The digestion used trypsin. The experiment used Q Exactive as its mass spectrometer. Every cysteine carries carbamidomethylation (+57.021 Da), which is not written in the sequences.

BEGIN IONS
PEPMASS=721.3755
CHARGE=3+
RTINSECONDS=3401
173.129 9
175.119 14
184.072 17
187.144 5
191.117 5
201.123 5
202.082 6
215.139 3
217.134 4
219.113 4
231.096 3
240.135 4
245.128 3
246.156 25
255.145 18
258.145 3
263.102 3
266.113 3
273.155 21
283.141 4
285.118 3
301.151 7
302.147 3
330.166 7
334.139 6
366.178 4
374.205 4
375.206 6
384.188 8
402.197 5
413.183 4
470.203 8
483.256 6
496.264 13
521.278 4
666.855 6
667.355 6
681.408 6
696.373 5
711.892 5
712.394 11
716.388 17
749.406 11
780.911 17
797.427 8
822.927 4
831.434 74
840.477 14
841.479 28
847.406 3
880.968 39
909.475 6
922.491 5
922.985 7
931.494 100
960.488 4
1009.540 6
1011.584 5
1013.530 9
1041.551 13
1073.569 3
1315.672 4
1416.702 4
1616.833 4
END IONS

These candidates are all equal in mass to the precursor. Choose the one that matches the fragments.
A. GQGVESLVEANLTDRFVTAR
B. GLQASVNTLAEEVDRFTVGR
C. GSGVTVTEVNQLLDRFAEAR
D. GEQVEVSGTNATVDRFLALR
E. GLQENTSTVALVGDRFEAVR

GSGVTVTEVNQLLDRFAEAR, choice C.

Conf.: firm, 99%
Ions assigned: 931.494 (y16^2), 831.434 (y14^2), 880.968 (y15^2), 246.156 (y2), 273.155 (a4), 780.911 (y13^2), 184.072 (b3-H2O), 716.388 (y12^2), 175.119 (y1), 749.406 (y6), 173.129 (int VT-CO), 384.188 (b5-H2O), 330.166 (int VTE), 922.985 (y16-NH3^2), 301.151 (b4), 667.355 (y11^2+i), 202.082 (b3), 666.855 (y11^2), 1009.540 (y18^2), 483.256 (b6-H2O), 201.123 (int VT), 191.117 (int FA-CO), 922.491 (y16-H2O^2), 402.197 (b5), 219.113 (int FA), 1315.672 (y11-NH3), 283.141 (b4-H2O), 822.927 (y14-NH3^2), 374.205 (a5), 240.135 (int GVT-H2O), 960.488 (y8-NH3), 258.145 (int GVT), 231.096 (int TE), 847.406 (y7-NH3), 1073.569 (y9-NH3)